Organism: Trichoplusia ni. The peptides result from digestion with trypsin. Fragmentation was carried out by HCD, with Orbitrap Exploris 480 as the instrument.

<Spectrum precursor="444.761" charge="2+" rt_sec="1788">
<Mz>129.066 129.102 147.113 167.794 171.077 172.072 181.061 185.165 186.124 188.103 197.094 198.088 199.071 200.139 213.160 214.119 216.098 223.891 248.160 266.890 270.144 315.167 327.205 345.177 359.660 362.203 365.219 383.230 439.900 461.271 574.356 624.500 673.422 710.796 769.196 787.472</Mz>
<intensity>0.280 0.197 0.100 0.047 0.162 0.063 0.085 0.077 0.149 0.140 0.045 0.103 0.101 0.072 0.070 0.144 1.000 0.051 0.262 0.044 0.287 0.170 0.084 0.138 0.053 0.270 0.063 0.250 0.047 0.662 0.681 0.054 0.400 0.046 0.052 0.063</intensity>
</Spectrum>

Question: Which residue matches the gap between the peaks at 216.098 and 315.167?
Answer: The two peaks differ by 99.069; this matches valine (V), residue mass 99.068.

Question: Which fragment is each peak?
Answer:
y1: 147.113
y2: 248.160
y3: 362.203
y4: 461.271
y5: 574.356
y6: 673.422
y7: 787.472
b2: 216.098
b3: 315.167
y1-H2O: 129.102
y3-NH3: 345.177
b2-H2O: 198.088
b2-NH3: 199.071
a2: 188.103
internal VI-CO: 185.165
internal NV-CO: 186.124
internal VI: 213.160
internal NV: 214.119
internal NVI: 327.205

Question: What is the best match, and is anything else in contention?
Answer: TNVIVNTK
P(correct): 99%

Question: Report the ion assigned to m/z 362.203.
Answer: m/z 362.203 is y3: the last 3 residues (NTK), charge 1+.

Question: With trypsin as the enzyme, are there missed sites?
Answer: None.

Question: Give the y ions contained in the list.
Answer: y1, y2, y3, y4, y5, y6 and y7.